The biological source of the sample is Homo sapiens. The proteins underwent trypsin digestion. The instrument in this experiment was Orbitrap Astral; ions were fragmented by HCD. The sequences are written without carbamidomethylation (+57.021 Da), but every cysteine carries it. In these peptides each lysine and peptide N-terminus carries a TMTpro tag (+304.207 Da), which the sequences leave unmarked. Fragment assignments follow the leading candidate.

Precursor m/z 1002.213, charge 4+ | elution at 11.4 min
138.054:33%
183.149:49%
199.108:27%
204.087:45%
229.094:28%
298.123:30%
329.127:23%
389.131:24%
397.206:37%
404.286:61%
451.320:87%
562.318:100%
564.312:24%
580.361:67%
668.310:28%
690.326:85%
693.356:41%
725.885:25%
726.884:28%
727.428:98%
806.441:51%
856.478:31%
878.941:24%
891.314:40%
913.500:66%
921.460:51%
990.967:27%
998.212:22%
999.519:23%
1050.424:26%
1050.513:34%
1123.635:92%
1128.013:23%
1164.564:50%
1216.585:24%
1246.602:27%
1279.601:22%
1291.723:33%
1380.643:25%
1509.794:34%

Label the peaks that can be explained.
451.32 y1 +K, 580.36 y2 +E, 727.43 y3 +F, 856.48 y4 +E, 913.50 y5 +G, 1123.64 y7 +PI, 562.32 y7^2+, 1291.72 y9 +PA, 404.29 b1 +V, 564.31 b2 +C, 693.36 b3 +E, 806.44 b4 +L, 921.46 b5 +D, 1050.51 b6 +E, 1164.56 b7 +N, 199.11 internal TP, 229.09 internal NN, 329.13 internal CPA, 389.13 internal PMC, 397.21 internal PIGE

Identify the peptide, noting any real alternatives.
* VCELDENNTPMCVCQDPTSCPAPIGEFEK (prob. 0.99)

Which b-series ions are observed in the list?
b1, b2, b3, b4, b5, b6 and b7.

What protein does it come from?
SPARC (SPARC, P09486), residues 82 to 110.

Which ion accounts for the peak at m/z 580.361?
The identity of the m/z 580.361 peak is y2: the last 2 residues (EK), charge 1+.